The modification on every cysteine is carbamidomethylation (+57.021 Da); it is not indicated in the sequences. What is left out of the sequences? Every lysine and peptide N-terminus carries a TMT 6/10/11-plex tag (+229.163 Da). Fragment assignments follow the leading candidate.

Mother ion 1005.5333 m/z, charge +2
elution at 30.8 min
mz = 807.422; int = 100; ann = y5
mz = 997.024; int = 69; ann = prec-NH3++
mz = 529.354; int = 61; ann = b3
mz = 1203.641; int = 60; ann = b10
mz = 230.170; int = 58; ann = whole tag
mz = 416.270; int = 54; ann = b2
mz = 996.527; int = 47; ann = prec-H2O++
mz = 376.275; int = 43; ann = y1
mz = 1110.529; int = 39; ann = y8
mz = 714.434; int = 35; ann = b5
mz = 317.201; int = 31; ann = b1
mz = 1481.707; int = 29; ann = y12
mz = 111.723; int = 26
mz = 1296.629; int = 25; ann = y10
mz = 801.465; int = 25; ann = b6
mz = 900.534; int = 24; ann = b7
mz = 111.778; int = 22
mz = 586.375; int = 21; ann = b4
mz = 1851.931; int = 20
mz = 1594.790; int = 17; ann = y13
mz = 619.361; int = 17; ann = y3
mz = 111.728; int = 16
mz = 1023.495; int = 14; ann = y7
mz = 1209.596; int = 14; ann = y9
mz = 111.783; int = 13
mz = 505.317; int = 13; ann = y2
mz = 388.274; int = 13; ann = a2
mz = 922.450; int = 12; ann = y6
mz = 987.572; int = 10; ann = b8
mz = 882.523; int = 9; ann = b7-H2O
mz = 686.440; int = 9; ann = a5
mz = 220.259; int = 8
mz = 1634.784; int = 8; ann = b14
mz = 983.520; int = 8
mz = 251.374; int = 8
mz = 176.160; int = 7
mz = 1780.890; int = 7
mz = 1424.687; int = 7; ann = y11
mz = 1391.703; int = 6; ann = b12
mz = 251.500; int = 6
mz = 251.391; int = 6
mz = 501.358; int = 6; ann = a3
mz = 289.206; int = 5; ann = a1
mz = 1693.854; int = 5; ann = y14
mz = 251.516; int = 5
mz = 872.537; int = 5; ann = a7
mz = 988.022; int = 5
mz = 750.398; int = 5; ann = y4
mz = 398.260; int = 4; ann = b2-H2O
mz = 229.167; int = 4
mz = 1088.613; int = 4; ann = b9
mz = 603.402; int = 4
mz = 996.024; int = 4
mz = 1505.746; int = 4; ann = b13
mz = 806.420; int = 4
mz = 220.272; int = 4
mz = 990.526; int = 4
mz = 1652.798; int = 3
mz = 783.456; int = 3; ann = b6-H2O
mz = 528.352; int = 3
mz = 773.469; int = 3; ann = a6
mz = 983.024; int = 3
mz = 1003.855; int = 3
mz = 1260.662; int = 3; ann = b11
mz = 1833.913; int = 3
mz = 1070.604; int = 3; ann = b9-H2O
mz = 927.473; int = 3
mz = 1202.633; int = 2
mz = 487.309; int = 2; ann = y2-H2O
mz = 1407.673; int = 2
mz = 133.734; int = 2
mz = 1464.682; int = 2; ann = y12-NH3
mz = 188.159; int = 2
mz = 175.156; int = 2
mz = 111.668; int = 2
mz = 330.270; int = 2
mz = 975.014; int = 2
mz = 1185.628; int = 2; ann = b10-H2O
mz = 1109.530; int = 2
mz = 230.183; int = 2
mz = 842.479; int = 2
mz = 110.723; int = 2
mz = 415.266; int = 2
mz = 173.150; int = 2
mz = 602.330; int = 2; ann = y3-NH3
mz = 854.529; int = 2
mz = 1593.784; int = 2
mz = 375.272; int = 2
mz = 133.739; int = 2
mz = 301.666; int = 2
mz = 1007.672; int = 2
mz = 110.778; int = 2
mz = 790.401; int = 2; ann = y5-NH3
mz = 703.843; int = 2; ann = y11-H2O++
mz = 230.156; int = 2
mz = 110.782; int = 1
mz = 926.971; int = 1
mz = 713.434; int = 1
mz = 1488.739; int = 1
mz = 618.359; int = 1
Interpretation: SVLGQSVSTDGMNEK
ID confidence: 99%
Molecular formula: C78[13C]8H146N20[15N]2O30S
Calculated mass: 2009.0505 Da
Bonds covered: 14 of 14
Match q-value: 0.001
Cleavage: one end was not made by the enzyme
Order taken from the database: none

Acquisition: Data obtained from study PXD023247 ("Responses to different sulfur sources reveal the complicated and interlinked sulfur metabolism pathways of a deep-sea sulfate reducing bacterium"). Derived from Oceanidesulfovibrio marinus. Sample details: run type: fraction series; strain: CS1; material: cells. Proteolytic enzyme: trypsin. Mass spectrometer Q Exactive Plus, fragmentation HCD.